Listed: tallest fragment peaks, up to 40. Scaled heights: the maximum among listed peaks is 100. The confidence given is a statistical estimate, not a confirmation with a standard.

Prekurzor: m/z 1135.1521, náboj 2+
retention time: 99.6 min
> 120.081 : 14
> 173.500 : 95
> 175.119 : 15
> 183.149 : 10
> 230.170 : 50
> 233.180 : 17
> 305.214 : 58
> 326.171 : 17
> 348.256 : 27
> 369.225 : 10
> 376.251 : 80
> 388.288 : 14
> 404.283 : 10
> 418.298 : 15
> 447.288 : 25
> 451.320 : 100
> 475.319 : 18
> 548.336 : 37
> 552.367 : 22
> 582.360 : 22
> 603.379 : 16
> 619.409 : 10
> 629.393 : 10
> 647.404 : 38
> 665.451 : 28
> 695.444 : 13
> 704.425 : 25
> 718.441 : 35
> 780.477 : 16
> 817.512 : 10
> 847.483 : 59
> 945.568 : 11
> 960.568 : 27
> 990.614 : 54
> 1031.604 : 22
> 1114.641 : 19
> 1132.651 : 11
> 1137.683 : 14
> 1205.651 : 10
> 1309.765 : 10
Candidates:
1. [TMTpro]-AVQTLQMELQQIMK[TMTpro] (prob. 99%)
Mods: a TMTpro tag on the N-terminus and a TMTpro tag on K14 | Elemental formula: C87[13C]14H175N21[15N]4O28S2 | Calculated mass: 2268.2831 Da | Intensity explained: 36% | Bond coverage: 10 of 13 | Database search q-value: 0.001 | Species: Rattus norvegicus | Observed mass: 2268.290 Da
Fragment matches: cleaved tag (305.214), a1 (348.256), b1 (376.251), y1 (451.320), b2 (475.319), y2 (582.360), b3 (603.379), y3 (695.444), b4 (704.425), b5 (817.512), b6 (945.568), b8 (1205.651)

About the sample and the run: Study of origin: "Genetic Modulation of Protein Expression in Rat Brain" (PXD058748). The origin of the sample is Rattus norvegicus. Brain proteomes of two parental rat strains and 29 HXB/BXH recombinant inbred strains were profiled by TMT-based proteomics to map genetic regulation of protein expression. Runs are fractions of pooled TMT-labelled samples, so individual strains are mixed within each run. The peptides result from digestion with trypsin. These are HCD spectra acquired on Orbitrap Fusion.